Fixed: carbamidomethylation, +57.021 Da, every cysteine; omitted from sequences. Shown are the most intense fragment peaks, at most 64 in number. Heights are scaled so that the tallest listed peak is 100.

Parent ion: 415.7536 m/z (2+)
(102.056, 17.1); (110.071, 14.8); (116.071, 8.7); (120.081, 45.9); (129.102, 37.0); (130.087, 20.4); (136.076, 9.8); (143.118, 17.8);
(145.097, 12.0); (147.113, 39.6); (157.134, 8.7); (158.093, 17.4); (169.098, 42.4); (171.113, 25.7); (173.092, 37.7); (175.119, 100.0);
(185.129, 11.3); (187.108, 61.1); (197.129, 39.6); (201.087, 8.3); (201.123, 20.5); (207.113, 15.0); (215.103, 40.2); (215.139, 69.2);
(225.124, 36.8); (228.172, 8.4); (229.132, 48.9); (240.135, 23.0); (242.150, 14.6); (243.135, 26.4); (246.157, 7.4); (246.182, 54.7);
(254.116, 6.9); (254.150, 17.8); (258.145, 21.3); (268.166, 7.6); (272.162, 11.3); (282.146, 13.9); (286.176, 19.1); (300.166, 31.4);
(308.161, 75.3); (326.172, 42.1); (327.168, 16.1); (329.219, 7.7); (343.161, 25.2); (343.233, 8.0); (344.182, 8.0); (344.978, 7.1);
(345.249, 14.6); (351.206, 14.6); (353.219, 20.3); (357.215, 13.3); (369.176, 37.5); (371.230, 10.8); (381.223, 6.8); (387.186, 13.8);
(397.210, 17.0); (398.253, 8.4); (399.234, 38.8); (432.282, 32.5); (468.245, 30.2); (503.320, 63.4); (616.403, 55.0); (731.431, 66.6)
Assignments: 731.43 y7+ | 503.32 y5+ | 187.11 a2+ | 616.40 y6+ | 246.18 y2+ | 215.10 b2+ | 147.11 y1+ | 129.10 y1-H2O+ | 432.28 y4+ | 468.25 b5-H2O+ | 240.14 int ASV-H2O | 258.15 int ASV | 130.09 y1-NH3+ | 286.18 int SVV | 254.15 int IAS-H2O | 345.25 y3+ | 387.19 int DIAS | 357.22 y7-H2O++ | 272.16 int IAS | 371.23 int IASV | 228.17 y2-H2O+ | 268.17 int SVV-H2O
Proposed peptide: VDIASVVK
P(correct): 0.99
Modifications: none | Precursor mass error: +2.1 ppm | Matched intensity: 39% | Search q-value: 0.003 | Protein: cystathionine gamma-lyase (DPMN_174791, A0A9D4E7T7) | Location: 159-166

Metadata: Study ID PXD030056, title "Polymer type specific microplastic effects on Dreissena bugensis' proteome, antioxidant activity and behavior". Source organism: Dreissena rostriformis bugensis. Sample details: material: digestive gland. Protease for the digest: trypsin. The peptides were measured on Q Exactive HF-X.